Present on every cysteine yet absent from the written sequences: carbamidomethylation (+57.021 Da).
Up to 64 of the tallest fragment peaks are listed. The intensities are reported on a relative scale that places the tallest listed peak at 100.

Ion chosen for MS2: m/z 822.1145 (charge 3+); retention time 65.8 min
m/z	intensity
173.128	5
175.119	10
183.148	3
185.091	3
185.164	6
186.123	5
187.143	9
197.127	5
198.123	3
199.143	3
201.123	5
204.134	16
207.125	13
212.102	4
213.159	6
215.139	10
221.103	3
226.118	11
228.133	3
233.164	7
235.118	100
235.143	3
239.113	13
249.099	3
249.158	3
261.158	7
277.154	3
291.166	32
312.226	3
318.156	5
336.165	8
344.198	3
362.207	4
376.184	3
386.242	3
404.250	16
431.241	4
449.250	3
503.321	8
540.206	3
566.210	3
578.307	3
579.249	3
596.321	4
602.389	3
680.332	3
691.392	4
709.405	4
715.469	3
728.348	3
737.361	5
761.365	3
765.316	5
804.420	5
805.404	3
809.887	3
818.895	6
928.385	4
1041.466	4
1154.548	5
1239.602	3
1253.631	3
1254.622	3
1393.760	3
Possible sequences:
1) PHTIFLPQHTDADYILVVLSGK (confident)
PTMs: none
Molecular formula: C115H178N28O32
Calculated monoisotopic mass: 2463.3162 Da
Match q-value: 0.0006
Measured neutral mass: 2463.322 Da
Residues the ladder does not order: P1-H2, P7-H9, T10-D13, G21-K22
Assignments: int. LS-CO (173.128), int. LV-CO (185.164), y2-H2O (186.123), int. TI-CO (187.143), int. TI-H2O (197.127), int. PQ-CO (198.123), int. VV (199.143), int. LS (201.123), y2 (204.134), a2 (207.125), int. LV (213.159), int. TI (215.139), int. HT-H2O (221.103), int. PQ (226.118), int. IF-CO (233.164), b2 (235.118), int. HT (239.113), int. YI-CO (249.158), int. IF (261.158), int. YI (277.154), y3 (291.166), int. LVV (312.226), b3-H2O (318.156), b3 (336.165), int. TIF-H2O (344.198), int. TIF (362.207), y4-H2O (386.242), y4 (404.250), b4-H2O (431.241), b4 (449.250), y5 (503.321), b5-H2O (578.307), int. PQHTD (579.249), b5 (596.321), y6 (602.389), b6-H2O (691.392), b6 (709.405), y7 (715.469), b13-H2O++ (728.348), b13++ (737.361), b14-H2O++ (809.887), b14++ (818.895), y13 (1393.760)

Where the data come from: For digestion, trypsin was used. Tandem mass spectra were obtained by HCD.